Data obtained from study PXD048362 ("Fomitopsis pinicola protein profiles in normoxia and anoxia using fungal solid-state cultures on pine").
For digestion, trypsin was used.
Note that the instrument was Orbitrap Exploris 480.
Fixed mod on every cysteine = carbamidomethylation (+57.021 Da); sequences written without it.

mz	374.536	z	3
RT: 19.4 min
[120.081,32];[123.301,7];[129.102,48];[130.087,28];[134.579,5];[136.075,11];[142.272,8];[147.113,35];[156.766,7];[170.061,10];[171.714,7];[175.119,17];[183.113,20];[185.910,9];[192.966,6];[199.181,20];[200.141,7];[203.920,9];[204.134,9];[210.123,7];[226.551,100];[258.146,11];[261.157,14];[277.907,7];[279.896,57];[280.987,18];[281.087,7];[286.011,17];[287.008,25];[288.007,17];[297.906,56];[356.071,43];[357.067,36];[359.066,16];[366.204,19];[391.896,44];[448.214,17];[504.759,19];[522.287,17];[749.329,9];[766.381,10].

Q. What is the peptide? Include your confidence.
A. LLEDRYAGGK
Chance of being right: 99%
Alternative assignments: none found

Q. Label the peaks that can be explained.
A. 129.102 y_1-18 | 130.087 y_1-17 | 136.075 imm Y | 147.113 y_1 | 199.181 a_2 | 204.134 y_2 | 261.157 y_3 | 448.214 y_8^2 | 504.759 y_9^2 | 766.381 y_7

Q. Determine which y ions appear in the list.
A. y1, y2, y3, y7, y8 and y9.

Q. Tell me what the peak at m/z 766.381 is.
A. Peak at m/z 766.381, assigned y_7: the last 7 residues (DRYAGGK), charge 1+.